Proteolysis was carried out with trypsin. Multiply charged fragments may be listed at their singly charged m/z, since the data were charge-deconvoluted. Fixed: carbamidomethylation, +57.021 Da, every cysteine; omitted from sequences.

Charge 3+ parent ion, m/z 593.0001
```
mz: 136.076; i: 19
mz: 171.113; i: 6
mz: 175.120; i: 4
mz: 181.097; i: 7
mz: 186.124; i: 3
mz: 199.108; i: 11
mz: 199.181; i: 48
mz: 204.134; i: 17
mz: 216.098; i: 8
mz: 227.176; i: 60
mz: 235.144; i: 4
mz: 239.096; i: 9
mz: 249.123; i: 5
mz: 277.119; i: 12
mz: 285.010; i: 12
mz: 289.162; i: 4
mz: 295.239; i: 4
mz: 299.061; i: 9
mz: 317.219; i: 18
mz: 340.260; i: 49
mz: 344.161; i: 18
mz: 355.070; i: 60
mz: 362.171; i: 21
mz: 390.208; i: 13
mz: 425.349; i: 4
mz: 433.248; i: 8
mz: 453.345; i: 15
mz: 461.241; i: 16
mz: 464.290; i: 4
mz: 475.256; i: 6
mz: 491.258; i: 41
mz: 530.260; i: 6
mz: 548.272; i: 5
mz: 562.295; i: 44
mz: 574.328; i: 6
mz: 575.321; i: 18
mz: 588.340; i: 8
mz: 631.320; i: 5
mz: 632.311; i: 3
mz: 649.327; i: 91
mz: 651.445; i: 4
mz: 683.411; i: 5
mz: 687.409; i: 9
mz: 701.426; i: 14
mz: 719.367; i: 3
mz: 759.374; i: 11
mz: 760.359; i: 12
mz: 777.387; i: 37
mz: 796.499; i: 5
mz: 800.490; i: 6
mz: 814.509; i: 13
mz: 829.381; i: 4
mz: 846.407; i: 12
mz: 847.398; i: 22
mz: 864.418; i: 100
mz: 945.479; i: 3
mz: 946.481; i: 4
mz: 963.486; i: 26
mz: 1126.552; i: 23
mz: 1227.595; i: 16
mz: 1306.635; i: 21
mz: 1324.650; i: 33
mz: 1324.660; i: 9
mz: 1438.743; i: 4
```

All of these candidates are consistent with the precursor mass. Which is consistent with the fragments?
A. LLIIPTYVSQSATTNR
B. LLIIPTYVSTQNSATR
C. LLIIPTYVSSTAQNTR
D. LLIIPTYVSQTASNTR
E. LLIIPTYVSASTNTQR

Option: A; peptide: LLIIPTYVSQSATTNR. b and y ion matches: 18 for A, 14 for B, 14 for C, 16 for D and 13 for E.

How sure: 0.99
Explained peaks:
- immonium Y, 136.076
- internal-PT-CO, 171.113
- y(1), 175.120
- internal-PT-H2O, 181.097
- internal-PT, 199.108
- a(2), 199.181
- internal-SQ, 216.098
- b(2), 227.176
- y(2), 289.162
- b(3), 340.260
- internal-PTY-H2O, 344.161
- internal-PTY, 362.171
- y(3), 390.208
- a(4), 425.349
- b(4), 453.345
- internal-PTYV, 461.241
- internal-IPTY, 475.256
- y(4), 491.258
- internal-PTYVS, 548.272
- y(5), 562.295
- y(6)-H2O, 631.320
- y(6), 649.327
- b(6), 651.445
- y(13)++, 719.367
- y(7)-H2O, 759.374
- y(7)-NH3, 760.359
- y(7), 777.387
- b(7)-H2O, 796.499
- b(7), 814.509
- y(8)-H2O, 846.407
- y(8)-NH3, 847.398
- y(8), 864.418
- y(9)-H2O, 945.479
- y(9), 963.486
- y(10), 1126.552
- y(11), 1227.595
- y(12)-H2O, 1306.635
- y(12), 1324.650